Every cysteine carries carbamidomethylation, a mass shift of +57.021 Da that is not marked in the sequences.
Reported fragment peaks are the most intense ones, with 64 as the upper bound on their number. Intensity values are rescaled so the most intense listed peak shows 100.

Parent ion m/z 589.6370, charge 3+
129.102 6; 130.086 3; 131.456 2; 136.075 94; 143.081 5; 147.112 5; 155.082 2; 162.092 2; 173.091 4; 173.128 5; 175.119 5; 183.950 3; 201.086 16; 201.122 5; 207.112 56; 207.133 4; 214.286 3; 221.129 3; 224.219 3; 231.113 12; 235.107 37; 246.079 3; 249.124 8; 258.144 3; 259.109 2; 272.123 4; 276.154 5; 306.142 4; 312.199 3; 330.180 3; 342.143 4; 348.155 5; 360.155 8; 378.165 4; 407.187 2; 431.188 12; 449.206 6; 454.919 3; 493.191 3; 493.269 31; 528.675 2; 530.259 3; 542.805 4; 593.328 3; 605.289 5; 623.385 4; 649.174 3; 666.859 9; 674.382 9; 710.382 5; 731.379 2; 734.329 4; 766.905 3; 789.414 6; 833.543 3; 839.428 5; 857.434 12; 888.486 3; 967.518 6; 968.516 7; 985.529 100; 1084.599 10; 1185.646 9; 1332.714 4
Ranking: {"YAAEFTVPVDRIEEK": "99%"}
Modifications: none; Calculated mass: 1765.8887 Da; Precursor error: +0.3 ppm; Source protein: HypA-like protein (ASPBRDRAFT_45694, A0A1L9UCH5); Organism: Aspergillus brasiliensis; Observed mass: 1765.889 Da; Order not shown by the fragments: Y1-A2, R11-E13
Peak labels: y8 (985.529) | imm. Y (136.075) | a2 (207.112) | b2 (235.107) | y8++ (493.269) | int. AE (201.086) | int. FT-H2O (231.113) | y9 (1084.599) | y5 (674.382) | y10 (1185.646) | y11++ (666.859) | int. EFT-H2O (360.155) | int. FT (249.124) | y8-NH3 (968.516) | int. AEFT (449.206) | y8-H2O (967.518) | y1-H2O (129.102) | y6 (789.414) | int. AA (143.081) | int. PVDRIE (710.382) | int. AEF (348.155) | int. TV-CO (173.128) | y1 (147.112) | int. TV (201.122) | y2 (276.154) | int. AE-CO (173.091) | b3 (306.142) | int. EFT (378.165) | y11 (1332.714) | int. AAE (272.123) | y9++ (542.805) | y7 (888.486) | y10++ (593.328) | y13++ (766.905) | y1-NH3 (130.086) | int. FT-CO (221.129) | y2-H2O (258.144) | y12++ (731.379)

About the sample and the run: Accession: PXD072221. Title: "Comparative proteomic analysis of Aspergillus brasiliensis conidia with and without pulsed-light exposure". Material from Aspergillus brasiliensis CBS 101740 was analysed. Experimental condition: strain: CBS 101740; material: conidia; treatment: pulsed light; dose: 1.24 J/cm2. The digesting enzyme was trypsin. The peptides were measured on Q Exactive HF.